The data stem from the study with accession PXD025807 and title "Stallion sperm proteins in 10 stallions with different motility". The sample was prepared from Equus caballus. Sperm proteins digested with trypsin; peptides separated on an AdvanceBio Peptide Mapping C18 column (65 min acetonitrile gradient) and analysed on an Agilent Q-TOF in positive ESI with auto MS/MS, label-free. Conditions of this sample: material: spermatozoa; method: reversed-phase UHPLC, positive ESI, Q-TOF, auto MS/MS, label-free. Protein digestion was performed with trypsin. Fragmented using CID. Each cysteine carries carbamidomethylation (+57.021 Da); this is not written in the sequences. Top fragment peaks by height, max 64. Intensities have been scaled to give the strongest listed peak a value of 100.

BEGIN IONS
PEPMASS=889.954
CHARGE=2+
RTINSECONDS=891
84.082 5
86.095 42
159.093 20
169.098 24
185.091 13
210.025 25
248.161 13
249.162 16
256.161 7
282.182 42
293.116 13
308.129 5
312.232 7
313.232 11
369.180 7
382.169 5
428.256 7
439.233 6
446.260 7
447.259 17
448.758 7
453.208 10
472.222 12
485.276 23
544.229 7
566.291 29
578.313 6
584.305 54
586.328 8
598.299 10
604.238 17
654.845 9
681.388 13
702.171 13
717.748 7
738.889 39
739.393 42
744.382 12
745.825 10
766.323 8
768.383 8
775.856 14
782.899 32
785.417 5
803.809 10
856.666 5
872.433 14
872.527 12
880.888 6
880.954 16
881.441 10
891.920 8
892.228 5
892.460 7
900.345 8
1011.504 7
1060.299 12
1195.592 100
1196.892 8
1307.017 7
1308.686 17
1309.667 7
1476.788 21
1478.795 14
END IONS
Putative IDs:
* SQSPALPSPEAQTGPSPK: 90%
Mods: none
Chemical formula: C76H123N21O28
Theoretical neutral mass: 1777.8846 Da
Matched intensity: 56%
Order not fixed by the main ion series: S1-S3, P4-A5, P7-S8, P9-E10, A11-Q12, P15-K18
Peak assignments: 1195.592 is y12, 584.305 is b6, 86.095 is immonium L/I, 282.182 is int(PAL), 739.393 is y15++ isotope, 738.889 is y15++, 566.291 is b6-H2O, 169.098 is int(PA), 485.276 is y5, 1476.788 is y15, 1308.686 is y13, 880.954 is precursor-H2O++, 185.091 is int(SP), 453.208 is b5-H2O, 881.441 is precursor-NH3++, 598.299 is y12++, 654.845 is y13++, 768.383 is b8, 586.328 is y6, 428.256 is y4, 1011.504 is y10, 382.169 is b4-H2O, 785.417 is y8, 84.082 is immonium K-NH3